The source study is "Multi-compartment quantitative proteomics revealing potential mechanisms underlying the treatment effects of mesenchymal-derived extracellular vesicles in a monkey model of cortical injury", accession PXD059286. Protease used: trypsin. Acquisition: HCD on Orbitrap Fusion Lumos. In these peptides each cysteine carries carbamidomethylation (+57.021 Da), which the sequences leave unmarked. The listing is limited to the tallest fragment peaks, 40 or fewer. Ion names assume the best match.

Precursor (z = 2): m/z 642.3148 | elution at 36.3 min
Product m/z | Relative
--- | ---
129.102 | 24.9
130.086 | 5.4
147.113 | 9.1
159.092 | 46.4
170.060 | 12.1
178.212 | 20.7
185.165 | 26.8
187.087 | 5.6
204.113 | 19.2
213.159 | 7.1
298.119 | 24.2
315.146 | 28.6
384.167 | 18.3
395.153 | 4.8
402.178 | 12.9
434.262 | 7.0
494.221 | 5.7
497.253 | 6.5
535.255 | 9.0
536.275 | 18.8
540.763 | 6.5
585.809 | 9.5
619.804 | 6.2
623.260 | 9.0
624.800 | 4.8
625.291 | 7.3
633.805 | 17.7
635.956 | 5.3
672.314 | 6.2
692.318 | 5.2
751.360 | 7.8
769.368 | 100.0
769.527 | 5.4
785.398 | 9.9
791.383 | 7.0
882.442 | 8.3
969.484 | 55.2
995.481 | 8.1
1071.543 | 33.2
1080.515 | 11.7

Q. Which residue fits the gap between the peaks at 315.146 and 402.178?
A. The gap is 87.032, which matches serine (S), residue mass 87.032.

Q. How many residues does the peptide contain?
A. Number of residues: 10.

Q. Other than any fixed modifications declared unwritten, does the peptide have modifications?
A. Negative.

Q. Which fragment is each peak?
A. 147.113 [y1]; 535.255 [y4]; 672.314 [y5]; 769.368 [y6]; 969.484 [y8]; 315.146 [b2]; 402.178 [b3]; 129.102 [y1-H2O]; 130.086 [y1-NH3]; 751.360 [y6-H2O]; 1080.515 [y9-NH3]; 540.763 [y9-NH3++]; 298.119 [b2-NH3]; 384.167 [b3-H2O]; 497.253 [b4-H2O]; 633.805 [precursor-NH3++]; 395.153 [int PHC]; 494.221 [int PHCV]; 623.260 [int PHCVE]; 159.092 [W immonium]

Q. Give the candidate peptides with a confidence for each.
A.
* WQSIPHCVEK, 0.99